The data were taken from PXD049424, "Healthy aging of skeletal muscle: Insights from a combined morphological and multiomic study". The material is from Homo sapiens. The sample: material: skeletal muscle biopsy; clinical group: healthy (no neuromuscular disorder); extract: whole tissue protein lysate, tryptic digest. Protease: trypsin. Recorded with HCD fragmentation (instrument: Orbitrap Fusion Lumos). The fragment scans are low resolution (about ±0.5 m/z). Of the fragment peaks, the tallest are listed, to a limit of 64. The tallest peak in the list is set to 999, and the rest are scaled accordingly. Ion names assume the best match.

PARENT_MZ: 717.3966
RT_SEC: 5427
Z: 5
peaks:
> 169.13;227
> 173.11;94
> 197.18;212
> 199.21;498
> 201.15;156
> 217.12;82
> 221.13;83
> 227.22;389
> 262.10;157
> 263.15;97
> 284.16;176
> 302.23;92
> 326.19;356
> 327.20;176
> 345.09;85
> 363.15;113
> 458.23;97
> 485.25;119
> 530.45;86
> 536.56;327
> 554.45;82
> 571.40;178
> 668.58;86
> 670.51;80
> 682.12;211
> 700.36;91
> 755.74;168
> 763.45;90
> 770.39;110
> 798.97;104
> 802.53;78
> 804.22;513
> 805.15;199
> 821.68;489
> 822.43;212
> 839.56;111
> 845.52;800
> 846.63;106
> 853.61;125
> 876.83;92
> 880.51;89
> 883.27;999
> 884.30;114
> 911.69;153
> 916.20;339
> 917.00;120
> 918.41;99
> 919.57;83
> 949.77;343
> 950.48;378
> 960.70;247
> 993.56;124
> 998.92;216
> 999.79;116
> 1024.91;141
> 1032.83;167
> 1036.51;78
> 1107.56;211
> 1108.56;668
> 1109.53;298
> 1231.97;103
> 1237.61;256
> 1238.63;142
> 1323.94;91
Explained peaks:
199.21	a2
227.22	b2
284.16	y2
571.40	y4
670.51	y5
682.12	y12^2+
755.74	y13^2+
802.53	y21^3+
804.22	y14^2+
821.68	y22^3+
845.52	y23^3+
853.61	y15^2+
883.27	y24^3+
916.20	y25^3+
949.77	y26^3+
960.70	y17^2+
1024.91	y18^2+
1036.51	y9
1231.97	y22^2+
1323.94	y24^2+
Best hit: LLFNTFTVLAGEDLKVDVPFIGRPTPAVTWHK as its M+1 isotope - highly likely, 85%
Elemental formula: C170H261N41O44 | Bonds covered: 17 of 31 | Species: Homo sapiens | Order taken from the database: F3-F6, E12-L14, V16-D17, I21-R23, P24-A27, T29-W30, H31-K32